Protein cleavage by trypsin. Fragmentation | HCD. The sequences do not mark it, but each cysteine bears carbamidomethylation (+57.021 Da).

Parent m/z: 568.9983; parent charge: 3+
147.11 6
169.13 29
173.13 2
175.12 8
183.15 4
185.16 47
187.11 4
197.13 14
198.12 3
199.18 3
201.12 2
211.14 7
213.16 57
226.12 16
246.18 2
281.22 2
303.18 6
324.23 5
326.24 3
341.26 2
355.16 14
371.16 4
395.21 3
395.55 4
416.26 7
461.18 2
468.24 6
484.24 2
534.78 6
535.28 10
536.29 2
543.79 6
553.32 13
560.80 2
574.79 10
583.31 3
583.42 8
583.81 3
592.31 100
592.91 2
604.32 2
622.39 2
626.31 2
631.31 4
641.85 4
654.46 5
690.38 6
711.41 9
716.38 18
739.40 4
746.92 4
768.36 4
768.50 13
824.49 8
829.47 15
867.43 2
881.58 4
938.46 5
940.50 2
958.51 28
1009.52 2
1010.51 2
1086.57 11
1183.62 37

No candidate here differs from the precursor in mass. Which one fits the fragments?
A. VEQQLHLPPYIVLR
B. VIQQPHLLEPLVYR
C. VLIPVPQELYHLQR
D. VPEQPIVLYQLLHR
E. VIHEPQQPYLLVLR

C, VLIPVPQELYHLQR. Matching b and y ions: 1 for A, 3 for B, 16 for C, 3 for D and 3 for E.

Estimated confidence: very high, 99%
Labelled peaks:
175.12  y1 +R
303.18  y2 +Q
416.26  y3 +L
553.32  y4 +H
716.38  y5 +Y
829.47  y6 +L
958.51  y7 +E
1086.57  y8 +Q
543.79  y8²⁺
1183.62  y9 +P
592.31  y9²⁺
641.85  y10²⁺ +V
690.38  y11²⁺ +P
746.92  y12²⁺ +I
213.16  b2 +VL
326.24  b3 +I
536.29  y4-NH3
940.50  y7-H2O
534.78  y8-H2O²⁺
535.28  y8-NH3²⁺
583.31  y9-H2O²⁺
583.81  y9-NH3²⁺
185.16  a2
169.13  internal PV-CO
183.15  internal IP-CO
197.13  internal PV
198.12  internal PQ-CO
211.14  internal IP
226.12  internal PQ
324.23  internal LIP
355.16  internal PQE
468.24  internal PQEL
631.31  internal PQELY
768.36  internal PQELYH